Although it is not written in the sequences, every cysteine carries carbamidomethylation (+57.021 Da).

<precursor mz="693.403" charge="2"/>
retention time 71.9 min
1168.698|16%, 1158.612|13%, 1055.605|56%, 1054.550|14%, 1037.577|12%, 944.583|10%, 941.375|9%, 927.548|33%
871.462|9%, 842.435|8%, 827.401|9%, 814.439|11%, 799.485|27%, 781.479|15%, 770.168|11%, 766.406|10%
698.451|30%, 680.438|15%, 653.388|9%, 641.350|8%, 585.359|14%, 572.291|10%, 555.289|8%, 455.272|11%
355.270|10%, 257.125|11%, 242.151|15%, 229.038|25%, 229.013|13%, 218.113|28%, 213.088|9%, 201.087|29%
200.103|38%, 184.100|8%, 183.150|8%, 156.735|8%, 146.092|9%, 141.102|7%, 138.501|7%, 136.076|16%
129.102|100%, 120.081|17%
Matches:
#1 KIIETLTQQLQA (very strong)
Elemental formula: C61H108N16O20
Calculated monoisotopic mass: 1384.7926 Da
Matched intensity: 44%
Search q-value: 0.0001
Protein: Prefoldin subunit 2 (PFDN2, Q9UHV9)
Taxon: Homo sapiens
Stretches of unproven order: K1-I3, E4-T5, Q11-A12
Interpreted peaks:
m/z 218.113: y2
m/z 355.270: b3
m/z 585.359: b5
m/z 698.451: b6
m/z 799.485: b7
m/z 927.548: b8
m/z 1055.605: b9
m/z 1168.698: b10
m/z 200.103: y2-H2O
m/z 201.087: y2-NH3
m/z 680.438: b6-H2O
m/z 781.479: b7-H2O
m/z 455.272: b8-H2O²⁺

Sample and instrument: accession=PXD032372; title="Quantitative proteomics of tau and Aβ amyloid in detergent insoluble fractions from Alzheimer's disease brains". Sample species: Homo sapiens. Experimental condition: material: frontal cortex; clinical group: Alzheimer's disease. The digest was prepared with Lys-N. MS/MS on Orbitrap Eclipse, fragmentation by HCD.